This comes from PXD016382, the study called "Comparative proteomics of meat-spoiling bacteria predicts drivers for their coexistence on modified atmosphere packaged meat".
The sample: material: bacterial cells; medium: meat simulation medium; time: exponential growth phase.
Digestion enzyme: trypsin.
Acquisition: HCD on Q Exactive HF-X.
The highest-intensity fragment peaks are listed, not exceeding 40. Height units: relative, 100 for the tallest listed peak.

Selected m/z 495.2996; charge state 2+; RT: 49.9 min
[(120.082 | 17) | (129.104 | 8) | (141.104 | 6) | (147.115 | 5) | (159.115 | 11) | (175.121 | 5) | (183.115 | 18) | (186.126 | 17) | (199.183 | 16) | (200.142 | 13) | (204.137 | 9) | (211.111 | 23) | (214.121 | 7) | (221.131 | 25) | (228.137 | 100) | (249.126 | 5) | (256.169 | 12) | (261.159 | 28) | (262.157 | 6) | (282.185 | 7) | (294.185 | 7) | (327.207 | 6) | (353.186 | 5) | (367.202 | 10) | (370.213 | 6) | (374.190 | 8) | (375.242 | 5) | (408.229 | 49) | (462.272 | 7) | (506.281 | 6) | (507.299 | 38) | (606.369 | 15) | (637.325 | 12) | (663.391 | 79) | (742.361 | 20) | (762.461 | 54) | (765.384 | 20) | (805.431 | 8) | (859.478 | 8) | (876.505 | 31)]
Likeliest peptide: INVGVVFGGK
P(correct): 99%
Elemental formula: C46H76N12O12
Calculated monoisotopic mass: 988.5706 Da
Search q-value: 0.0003
Taxon: Carnobacterium maltaromaticum
Observed mass: 988.585 Da
Ion assignments: 228.137: b2, 663.391: y7, 762.461: y8, 408.229: y4, 507.299: y5, 876.505: y9, 261.159: y3, 211.111: b2-NH3, 186.126: y2-H2O, 120.082: F immonium, 606.369: y6, 200.142: a2, 256.169: int. VGV, 367.202: b4-NH3, 204.137: y2, 859.478: y9-NH3, 129.104: y1-H2O, 214.121: int. NV, 327.207: b3, 370.213: int. NVGV, 147.115: y1
Further peaks fit a co-eluting peptide: LLQMMLSR, 2+, precursor 496.28. Ions: 175.121: y1, 375.242: y3, 506.281: y4, 637.325: y5, 765.384: y6